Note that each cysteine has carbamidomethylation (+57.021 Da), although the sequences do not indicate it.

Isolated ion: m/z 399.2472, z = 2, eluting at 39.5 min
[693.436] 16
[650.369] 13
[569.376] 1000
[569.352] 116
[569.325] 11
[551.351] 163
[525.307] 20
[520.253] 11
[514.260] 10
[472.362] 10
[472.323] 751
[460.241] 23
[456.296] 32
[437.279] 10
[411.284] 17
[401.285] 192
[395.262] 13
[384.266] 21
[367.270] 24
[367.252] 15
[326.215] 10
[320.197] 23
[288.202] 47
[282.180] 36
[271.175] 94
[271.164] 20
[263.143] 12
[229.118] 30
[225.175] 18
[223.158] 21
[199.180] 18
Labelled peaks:
y2 +LR: 288.202
y3 +L: 401.285
y4 +A: 472.323
y5 +P: 569.376
b2 +DL: 229.118
y2-NH3: 271.175
int. LPA: 282.180
int. LPAL: 395.262
Peptide call: DLPALLR
Assignment confidence: likely
Next best: DLPALIR, long shot
These differ only by I and L, which have the same mass.

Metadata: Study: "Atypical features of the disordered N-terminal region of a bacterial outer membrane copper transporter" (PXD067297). The sample under study is from Caulobacter vibrioides NA1000. Recorded for this sample: strain: NA1000; medium: PYE. Protease: trypsin. The measurements were made on timsTOF Pro.